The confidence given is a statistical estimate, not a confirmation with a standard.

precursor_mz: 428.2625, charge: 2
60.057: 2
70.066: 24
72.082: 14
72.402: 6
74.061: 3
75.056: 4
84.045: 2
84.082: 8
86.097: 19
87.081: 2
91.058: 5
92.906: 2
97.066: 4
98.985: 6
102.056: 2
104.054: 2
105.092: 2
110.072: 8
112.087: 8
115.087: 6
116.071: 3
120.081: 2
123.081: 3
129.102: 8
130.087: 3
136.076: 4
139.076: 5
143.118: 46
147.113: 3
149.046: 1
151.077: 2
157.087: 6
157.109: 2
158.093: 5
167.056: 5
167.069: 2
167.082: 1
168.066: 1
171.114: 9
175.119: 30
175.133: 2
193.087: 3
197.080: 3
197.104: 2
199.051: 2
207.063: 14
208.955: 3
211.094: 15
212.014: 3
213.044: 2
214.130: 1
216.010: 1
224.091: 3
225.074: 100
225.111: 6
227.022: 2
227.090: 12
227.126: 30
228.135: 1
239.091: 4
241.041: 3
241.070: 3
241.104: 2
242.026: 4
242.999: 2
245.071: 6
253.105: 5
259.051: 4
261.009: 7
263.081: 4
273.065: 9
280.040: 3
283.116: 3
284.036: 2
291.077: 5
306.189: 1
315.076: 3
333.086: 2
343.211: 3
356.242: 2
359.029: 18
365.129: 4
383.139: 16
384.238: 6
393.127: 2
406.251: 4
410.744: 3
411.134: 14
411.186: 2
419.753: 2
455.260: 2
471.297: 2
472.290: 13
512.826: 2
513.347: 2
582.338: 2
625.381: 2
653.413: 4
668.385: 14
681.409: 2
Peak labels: {"175.119": "y1", "472.290": "y4", "343.211": "y6(2+)", "171.114": "b2", "228.135": "b3", "384.238": "b4", "582.338": "b6", "681.409": "b7", "157.109": "y1-18", "158.093": "y1-17", "455.260": "y4-17", "306.189": "y5-17(2+)", "668.385": "y6-17", "143.118": "a2", "356.242": "a4", "653.413": "a7", "419.753": "parent-17(2+)", "70.066": "immonium P", "72.082": "immonium V", "74.061": "immonium T", "86.097": "immonium L/I", "112.087": "immonium R-17"}
Best hit: GIGRPTVR (prob. 95%)
Modifications: none; Chemical formula: C36H66N14O10; Share of listed intensity explained: 32%; Bond coverage: 5 of 7; Source protein: Putative Vitamin B12 transporter BtuB (NITMOv2_1830, A0A0K2GBC1); Residues: 169-176; Order not shown by the fragments: G1-I2, P5-T6

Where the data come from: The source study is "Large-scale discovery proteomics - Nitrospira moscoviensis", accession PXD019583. Sample source (organism): Nitrospira moscoviensis. Conditions of this sample: strain: M-1; genome: NZ_CP011801.1; material: cells; medium: NOB mineral salts medium with nitrite; setting: membrane bioreactor, steady state; extract: membrane protein fraction (DDM solubilised). Digestion: trypsin. Analysis was carried out on Q Exactive.